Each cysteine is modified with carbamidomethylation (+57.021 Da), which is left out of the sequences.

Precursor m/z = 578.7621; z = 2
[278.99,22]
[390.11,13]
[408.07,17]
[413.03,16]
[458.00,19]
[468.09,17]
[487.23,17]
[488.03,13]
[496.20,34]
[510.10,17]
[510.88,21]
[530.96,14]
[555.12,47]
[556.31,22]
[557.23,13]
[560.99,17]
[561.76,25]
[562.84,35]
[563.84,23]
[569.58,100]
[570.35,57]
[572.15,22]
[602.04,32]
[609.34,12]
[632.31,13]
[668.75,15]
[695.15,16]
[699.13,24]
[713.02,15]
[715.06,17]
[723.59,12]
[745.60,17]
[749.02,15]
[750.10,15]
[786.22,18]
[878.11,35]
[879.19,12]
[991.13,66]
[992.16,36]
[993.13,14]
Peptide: ESPGSGSFELF
Conf.: 99%
Next best: nothing close
PTMs: none
Elemental formula: C52H73N11O19
Theoretical neutral mass: 1155.5084 Da
Precursor error: +1.1 ppm
Share of listed intensity explained: 48%
Backbone bonds with an ion: 6 of 10
Peptide ends: one end was not made by the enzyme
Order not shown by the fragments: E1-G4, G6-S7
Ion assignments: precursor-18^2+ = 569.58 | b10 = 991.13 | y4 = 555.12 | b10 M+1 = 992.16 | b9 = 878.11 | b7 = 602.04 | y6 = 699.13 | y4 M+1 = 556.31 | y2 = 278.99 | b5 = 458.00 | y7 = 786.22 | y3 = 408.07 | b8 = 749.02 | b9 M+1 = 879.19

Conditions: The proteins had been digested by trypsin. Fragmentation | CID. Fragment m/z values are accurate only to about 0.5.